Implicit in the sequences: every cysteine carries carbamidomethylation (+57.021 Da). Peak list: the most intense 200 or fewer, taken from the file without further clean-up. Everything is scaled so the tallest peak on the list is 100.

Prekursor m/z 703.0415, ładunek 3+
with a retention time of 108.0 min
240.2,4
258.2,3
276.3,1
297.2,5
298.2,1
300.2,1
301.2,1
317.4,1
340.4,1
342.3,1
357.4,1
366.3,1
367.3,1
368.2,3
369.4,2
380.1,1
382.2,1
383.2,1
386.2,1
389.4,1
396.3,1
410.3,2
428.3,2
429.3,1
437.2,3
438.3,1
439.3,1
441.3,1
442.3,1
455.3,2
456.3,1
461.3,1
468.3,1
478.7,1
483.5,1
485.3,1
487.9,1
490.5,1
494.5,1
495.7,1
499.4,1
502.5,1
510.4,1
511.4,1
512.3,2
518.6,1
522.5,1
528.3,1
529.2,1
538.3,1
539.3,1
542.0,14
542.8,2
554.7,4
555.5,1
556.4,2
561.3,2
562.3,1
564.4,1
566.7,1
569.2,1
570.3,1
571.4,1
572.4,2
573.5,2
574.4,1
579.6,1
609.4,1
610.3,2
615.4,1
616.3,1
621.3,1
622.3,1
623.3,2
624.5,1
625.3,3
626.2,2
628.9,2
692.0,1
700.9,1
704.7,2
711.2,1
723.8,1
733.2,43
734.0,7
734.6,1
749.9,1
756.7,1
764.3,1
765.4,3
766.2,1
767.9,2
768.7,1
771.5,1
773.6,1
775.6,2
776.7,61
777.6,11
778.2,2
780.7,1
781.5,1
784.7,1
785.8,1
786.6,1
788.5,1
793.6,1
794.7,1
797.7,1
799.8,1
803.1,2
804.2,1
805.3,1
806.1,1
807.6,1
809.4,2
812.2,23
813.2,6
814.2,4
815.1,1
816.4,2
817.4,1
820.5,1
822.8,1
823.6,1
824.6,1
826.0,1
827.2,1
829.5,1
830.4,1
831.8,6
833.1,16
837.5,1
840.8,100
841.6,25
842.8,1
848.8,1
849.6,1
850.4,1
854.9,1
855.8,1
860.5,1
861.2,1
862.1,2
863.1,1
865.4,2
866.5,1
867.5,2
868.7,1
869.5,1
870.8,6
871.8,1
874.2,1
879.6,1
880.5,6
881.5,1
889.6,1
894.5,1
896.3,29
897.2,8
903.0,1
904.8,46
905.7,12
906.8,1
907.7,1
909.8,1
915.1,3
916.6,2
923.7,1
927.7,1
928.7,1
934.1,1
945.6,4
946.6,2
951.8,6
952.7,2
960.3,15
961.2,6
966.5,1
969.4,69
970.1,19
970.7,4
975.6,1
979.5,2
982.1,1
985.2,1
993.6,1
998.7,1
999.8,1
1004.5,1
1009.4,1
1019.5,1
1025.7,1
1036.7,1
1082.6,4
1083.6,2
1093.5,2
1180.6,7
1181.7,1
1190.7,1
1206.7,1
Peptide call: AVEQGASGLLVHEENALIEK
Confidence in the match: 99%
Mods: none
Formula: C91H151N25O32
Calculated monoisotopic mass: 2106.0957 Da
Mass error: +3.3 ppm
Explained intensity: 51%
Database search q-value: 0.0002
Protein match: UDP-N-acetylmuramoyl-tripeptide--D-alanyl-D-alanine ligase (murF, Q6MIF5)
Location: 58-77
Organism: Bdellovibrio bacteriovorus
Observed mass: 2106.103 Da
Ion assignments: 258.2 (y2-H2O), 428.3 (b4), 429.3 (b4 isotope), 542.0 (y9^2+ or y15^3+), 625.3 (b7-H2O), 733.2 (y13^2+), 776.7 (y14^2+), 812.2 (y15^2+), 816.4 (y7), 817.4 (y7 isotope), 840.8 (y16^2+), 904.8 (y17^2+), 945.6 (y8), 946.6 (y8 isotope), 960.3 (y18-H2O^2+), 969.4 (y18^2+), 1082.6 (y9), 1083.6 (y9 isotope)

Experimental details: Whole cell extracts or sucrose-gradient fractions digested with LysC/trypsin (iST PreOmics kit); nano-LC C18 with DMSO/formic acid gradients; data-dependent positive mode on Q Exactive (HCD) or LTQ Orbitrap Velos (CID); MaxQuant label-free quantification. Recorded for this sample: organism: Bdellovibrio bacteriovorus; material: cells; extract: sucrose gradient top fraction (soluble cytosolic proteins); method: LTQ Orbitrap Velos, CID, 120 min stepped gradient. The sample was digested using trypsin. Peptide fragmentation: CID. Fragment m/z values are accurate only to about 0.5.